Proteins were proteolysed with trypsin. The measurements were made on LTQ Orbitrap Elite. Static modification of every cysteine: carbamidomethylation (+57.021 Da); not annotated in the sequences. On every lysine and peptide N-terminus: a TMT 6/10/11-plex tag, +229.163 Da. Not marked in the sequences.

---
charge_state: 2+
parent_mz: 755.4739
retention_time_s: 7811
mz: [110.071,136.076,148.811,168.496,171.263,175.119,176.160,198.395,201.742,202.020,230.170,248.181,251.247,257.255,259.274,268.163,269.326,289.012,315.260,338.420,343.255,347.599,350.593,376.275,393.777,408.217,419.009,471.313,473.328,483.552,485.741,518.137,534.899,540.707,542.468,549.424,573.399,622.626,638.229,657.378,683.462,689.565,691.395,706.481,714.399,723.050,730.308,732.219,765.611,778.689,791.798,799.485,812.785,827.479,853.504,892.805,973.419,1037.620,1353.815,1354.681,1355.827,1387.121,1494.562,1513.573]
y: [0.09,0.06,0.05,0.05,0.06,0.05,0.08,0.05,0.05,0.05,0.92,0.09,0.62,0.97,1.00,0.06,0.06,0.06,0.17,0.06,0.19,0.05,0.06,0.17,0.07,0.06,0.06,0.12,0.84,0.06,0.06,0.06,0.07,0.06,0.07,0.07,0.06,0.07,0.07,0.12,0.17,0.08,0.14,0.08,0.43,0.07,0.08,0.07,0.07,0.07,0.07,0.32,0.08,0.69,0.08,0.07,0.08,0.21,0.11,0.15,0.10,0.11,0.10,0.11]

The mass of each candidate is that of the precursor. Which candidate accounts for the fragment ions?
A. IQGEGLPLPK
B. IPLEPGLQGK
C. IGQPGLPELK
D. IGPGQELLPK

Select A (IQGEGLPLPK).

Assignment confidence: confident
What each peak is:
mz,ion
230.170,intact tag
315.260,a_1
343.255,b_1
376.275,y_1
471.313,b_2
473.328,y_2
657.378,b_4
683.462,y_4
714.399,b_5
799.485,a_6
827.479,b_6
1037.620,b_8